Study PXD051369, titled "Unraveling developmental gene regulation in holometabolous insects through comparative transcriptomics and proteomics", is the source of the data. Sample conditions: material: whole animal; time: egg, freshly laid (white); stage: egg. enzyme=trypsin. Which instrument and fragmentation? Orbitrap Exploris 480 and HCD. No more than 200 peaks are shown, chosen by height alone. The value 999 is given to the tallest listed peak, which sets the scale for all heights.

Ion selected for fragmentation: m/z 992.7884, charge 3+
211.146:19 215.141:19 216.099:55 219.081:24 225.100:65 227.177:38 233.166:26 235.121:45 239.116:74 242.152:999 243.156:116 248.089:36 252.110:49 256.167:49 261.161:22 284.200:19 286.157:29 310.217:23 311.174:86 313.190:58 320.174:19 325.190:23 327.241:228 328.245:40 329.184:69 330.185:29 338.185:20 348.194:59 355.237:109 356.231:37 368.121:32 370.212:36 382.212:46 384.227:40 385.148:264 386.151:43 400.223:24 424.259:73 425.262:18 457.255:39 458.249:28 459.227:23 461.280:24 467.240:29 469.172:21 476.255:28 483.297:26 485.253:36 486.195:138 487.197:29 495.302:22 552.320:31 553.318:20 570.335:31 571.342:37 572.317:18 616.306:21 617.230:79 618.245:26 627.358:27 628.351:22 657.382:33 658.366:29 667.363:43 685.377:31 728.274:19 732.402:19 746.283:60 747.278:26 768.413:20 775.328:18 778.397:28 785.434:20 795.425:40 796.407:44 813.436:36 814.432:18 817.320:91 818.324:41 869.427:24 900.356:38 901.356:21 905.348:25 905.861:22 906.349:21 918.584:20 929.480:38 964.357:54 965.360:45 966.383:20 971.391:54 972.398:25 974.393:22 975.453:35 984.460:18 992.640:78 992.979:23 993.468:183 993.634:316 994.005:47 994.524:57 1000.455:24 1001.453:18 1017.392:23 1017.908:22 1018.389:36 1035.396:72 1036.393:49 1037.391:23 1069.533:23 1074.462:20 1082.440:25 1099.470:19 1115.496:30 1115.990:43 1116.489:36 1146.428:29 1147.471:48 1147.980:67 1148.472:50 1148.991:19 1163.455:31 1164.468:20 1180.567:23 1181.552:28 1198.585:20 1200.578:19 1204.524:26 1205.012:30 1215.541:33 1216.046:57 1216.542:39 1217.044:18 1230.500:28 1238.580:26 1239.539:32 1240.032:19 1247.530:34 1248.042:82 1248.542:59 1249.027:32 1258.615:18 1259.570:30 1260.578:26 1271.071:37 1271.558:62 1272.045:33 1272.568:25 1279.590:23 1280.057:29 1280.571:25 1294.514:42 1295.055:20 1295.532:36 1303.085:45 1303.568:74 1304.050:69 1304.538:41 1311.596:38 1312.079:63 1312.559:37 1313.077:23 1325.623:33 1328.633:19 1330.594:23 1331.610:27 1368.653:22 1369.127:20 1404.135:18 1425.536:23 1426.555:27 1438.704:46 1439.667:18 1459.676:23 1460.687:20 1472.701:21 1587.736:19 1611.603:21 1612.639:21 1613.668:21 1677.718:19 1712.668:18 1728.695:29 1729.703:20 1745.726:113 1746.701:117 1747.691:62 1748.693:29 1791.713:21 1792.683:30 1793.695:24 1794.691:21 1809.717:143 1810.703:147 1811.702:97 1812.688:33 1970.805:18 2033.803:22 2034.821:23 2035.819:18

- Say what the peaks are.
  y2 +ND 248.089; y3 +H 385.148; y4 +T 486.195; y5 +M 617.230; y6 +E 746.283; y7 +A 817.320; y8 +M(ox) 964.357; y9 +A 1035.396; y10 +Q 1163.455; y12 +MM 1425.536; y14 +GE 1611.603; y15 +T 1712.668; y16 +P 1809.717; y16++ 905.348; y18 +SH 2033.803; y18++ 1017.392; y20++ +FI 1147.471; y22++ +SI 1247.530; b3 +VAA 242.152; b4 +I 355.237; b5 +Q 483.297; b6 +S 570.335; b22++ 1180.567; y3-NH3 368.121; y4-NH3 469.172; y6-H2O 728.274; y8-CH4SO 900.356; y9-CH4SO 971.391; y10-NH3 1146.428; y11-CH4SO 1230.500; y16-H2O 1791.713; y16-NH3 1792.683; y22-CH4SO++ 1215.541; b6-H2O 552.320; a4 327.241; int. QS 216.099; int. AM(ox) 219.081; int. SH 225.100; int. IF-CO 233.166; int. HP 235.121; int. TH 239.116; int. HN 252.110; int. AAI 256.167; int. IF 261.161; int. IQS-H2O 311.174; int. AIQ 313.190; int. ISH-H2O 320.174; int. IQS 329.184; int. SIF-H2O 330.185; int. ISH 338.185; int. SIF 348.194; int. AAIQ 384.227; int. AIQS 400.223; int. SIFI 461.280; int. QSIF 476.255; int. FISH 485.253; b3 iso1 243.156; a4 iso1 328.245; y3 iso1 386.151; y4 iso1 487.197; y7 iso1 818.324; y8-CH4SO iso1 901.356; y8 iso1 965.360; y9-CH4SO iso1 972.398; y9 iso1 1036.393; y9 iso2 1037.391; y20++ iso1 1147.980; y20++ iso2 1148.472; y10 iso1 1164.468; y22-CH4SO++ iso1 1216.046; y22-CH4SO++ iso2 1216.542; y22-CH4SO++ iso3 1217.044; y22++ iso1 1248.042; y22++ iso2 1248.542; y16-NH3 iso1 1793.695; y16-NH3 iso2 1794.691; y18 iso1 2034.821; y18 iso2 2035.819

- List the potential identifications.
  VAAIQSIFISHPTGEMMQAM(ox)AEMTHND, firm

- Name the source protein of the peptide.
  Vitellogenin (VG, Q27309), residues 705 to 731 (not unique: other genes encoding it, 1).